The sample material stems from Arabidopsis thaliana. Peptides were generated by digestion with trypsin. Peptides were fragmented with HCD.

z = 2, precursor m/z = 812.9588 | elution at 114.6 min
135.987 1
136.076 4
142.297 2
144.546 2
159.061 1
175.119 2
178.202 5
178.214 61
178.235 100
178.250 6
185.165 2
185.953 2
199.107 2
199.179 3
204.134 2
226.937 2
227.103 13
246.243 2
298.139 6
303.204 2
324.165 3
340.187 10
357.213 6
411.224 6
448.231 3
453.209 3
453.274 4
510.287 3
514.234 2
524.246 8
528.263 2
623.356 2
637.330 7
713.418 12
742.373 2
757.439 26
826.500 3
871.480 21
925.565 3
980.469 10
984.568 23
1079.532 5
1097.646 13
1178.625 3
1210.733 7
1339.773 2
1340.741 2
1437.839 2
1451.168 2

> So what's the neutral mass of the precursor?
Applying (m/z − 1.00728) × 2 yields 1623.903 Da.

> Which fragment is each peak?
y1 175.12, int PEL 340.19, y3 448.23, b5 528.26, y6 757.44, y7 871.48, y8 984.57, y9 1097.65, y10 1210.73, y11 1339.77

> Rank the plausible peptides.
1. TSPELLLNPVLIC[Carbamidomethyl]R	99%